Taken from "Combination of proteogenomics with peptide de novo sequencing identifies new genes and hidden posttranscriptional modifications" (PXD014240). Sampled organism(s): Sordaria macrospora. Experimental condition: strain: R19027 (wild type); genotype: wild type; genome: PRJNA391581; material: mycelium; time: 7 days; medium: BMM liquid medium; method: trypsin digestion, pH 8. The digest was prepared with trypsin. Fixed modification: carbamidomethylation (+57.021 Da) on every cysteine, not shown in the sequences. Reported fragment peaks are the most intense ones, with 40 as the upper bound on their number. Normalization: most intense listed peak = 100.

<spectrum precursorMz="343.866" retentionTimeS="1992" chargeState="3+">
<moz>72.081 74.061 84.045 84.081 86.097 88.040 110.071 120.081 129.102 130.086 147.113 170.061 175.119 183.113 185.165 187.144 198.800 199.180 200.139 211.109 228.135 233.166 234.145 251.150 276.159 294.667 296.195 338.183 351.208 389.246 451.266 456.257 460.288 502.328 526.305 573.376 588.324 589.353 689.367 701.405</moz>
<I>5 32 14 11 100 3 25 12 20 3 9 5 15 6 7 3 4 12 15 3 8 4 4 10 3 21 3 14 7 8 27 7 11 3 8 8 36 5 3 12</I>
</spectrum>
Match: TNLLHLYR, probability 99%
Molecular formula: C47H76N14O12
Monoisotopic mass: 1028.5767 Da
Intensity explained: 65%
Backbone bonds with an ion: 5 of 7
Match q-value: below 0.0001
Organism: Sordaria macrospora
Precursor neutral mass: 1028.576 Da
Residues the ladder does not order: T1-L3
Peak identities:
74.061 → a(1)
86.097 → immonium L/I
110.071 → immonium H
175.119 → y(1)
200.139 → NL-CO internal
228.135 → NL internal
251.150 → LH internal
294.667 → y(4)²⁺
338.183 → y(2)
351.208 → y(5)²⁺
451.266 → y(3)
456.257 → y(7)-NH3²⁺
588.324 → y(4)
701.405 → y(5)